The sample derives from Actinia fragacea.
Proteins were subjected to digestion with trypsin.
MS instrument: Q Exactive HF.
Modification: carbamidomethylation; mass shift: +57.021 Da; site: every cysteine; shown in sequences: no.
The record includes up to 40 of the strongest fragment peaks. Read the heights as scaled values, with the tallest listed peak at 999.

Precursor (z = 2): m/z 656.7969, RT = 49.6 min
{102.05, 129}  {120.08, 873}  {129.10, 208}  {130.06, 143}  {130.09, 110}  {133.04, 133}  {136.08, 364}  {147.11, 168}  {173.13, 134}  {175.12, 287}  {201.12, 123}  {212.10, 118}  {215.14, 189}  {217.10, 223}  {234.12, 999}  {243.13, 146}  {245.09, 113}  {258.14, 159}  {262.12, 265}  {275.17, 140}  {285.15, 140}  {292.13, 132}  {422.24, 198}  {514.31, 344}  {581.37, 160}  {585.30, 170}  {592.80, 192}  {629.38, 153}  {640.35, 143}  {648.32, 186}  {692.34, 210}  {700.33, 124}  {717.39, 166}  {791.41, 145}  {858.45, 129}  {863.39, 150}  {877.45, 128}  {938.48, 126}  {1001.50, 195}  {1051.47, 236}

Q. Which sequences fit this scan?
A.
- NFSTYDYFQK [firm]

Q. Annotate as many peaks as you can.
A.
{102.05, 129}[?]  {120.08, 873}[immonium F]  {129.10, 208}[y1-H2O]  {130.06, 143}[?]  {130.09, 110}[y1-NH3]  {133.04, 133}[?]  {136.08, 364}[immonium Y]  {147.11, 168}[y1]  {173.13, 134}[?]  {175.12, 287}[?]  {201.12, 123}[?]  {212.10, 118}[?]  {215.14, 189}[?]  {217.10, 223}[?]  {234.12, 999}[a2]  {243.13, 146}[?]  {245.09, 113}[b2-NH3]  {258.14, 159}[y2-NH3]  {262.12, 265}[b2]  {275.17, 140}[y2]  {285.15, 140}[?]  {292.13, 132}[?]  {422.24, 198}[y3]  {514.31, 344}[?]  {581.37, 160}[?]  {585.30, 170}[y4]  {592.80, 192}[?]  {629.38, 153}[?]  {640.35, 143}[?]  {648.32, 186}[?]  {692.34, 210}[?]  {700.33, 124}[y5]  {717.39, 166}[?]  {791.41, 145}[?]  {858.45, 129}[?]  {863.39, 150}[y6]  {877.45, 128}[?]  {938.48, 126}[?]  {1001.50, 195}[?]  {1051.47, 236}[y8]

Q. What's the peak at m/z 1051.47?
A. m/z: 1051.47 | Ion: y8 | Description: the last 8 residues (STYDYFQK), charge 1+

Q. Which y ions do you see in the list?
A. y1, y2, y3, y4, y5, y6 and y8.

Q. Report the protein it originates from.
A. Uncharacterized protein LOC116305597 (LOC116305597, A0A6P8IWC7, Actinia tenebrosa), residues 122 to 131.

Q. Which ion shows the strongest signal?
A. m/z 234.12 corresponds to a2, i.e. the first 2 residues (NF), charge 1+, minus CO.